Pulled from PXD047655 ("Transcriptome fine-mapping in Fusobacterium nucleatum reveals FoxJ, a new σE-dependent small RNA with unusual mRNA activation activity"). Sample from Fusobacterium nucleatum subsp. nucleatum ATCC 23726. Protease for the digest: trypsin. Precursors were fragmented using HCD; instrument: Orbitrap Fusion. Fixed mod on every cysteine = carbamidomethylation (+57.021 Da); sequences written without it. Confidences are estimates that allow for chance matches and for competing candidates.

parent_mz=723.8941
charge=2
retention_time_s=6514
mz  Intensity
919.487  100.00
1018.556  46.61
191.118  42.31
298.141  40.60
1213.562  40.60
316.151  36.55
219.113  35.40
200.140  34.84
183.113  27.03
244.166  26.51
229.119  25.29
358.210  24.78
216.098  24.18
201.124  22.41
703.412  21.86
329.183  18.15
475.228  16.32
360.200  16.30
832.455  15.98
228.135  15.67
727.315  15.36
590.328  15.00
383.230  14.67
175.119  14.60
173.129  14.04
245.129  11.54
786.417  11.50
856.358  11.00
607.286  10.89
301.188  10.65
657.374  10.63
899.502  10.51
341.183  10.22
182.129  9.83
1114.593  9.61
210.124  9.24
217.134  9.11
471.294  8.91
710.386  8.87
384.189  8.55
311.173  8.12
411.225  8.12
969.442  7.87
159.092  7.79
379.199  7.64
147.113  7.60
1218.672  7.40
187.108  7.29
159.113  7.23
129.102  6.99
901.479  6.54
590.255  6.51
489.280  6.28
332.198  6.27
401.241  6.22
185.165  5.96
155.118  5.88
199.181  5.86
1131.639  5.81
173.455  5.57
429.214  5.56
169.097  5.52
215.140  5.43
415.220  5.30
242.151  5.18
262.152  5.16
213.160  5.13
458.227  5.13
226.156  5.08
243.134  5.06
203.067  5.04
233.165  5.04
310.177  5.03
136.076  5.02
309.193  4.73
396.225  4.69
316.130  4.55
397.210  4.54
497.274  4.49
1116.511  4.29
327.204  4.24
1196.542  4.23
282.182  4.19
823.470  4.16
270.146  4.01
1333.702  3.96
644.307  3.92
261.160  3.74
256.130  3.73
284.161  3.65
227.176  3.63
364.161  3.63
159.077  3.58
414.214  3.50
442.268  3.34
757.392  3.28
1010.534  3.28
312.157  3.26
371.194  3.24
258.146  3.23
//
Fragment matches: {"y1": 175.12, "a2": 201.12, "b2": 229.12, "y2-NH3": 245.13, "y2": 262.15, "b3-H2O": 298.14, "internal LTN-H2O": 311.17, "b3": 316.15, "internal LTN": 329.18, "y3-NH3": 358.21, "b4-H2O": 411.23, "internal DSLV": 415.22, "internal LTNL": 442.27, "internal ELTN": 458.23, "y4": 489.28, "y5": 590.33, "y6": 703.41, "y7": 832.46, "y8-H2O": 901.48, "y8": 919.49, "y9": 1018.56, "y10": 1131.64, "y11": 1218.67, "y12": 1333.70}
Shortlist: {"LDSLVSELTNLSR": 0.99}
Modifications: none | Elemental formula: C61H107N17O23 | Theoretical neutral mass: 1445.7726 Da | Precursor error: +0.7 ppm | Backbone bonds with an ion: 11 of 12 | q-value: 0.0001 | Residues the ladder does not order: N10-L11
Probably co-isolated: QVVSVSAGLIPFLEHDDANR (3+), giving b2 228.14, b3 327.20, y3 360.20, y4 475.23, y5 590.26, y6 727.32, y7 856.36, y8 969.44, y9 1116.51, y10 1213.56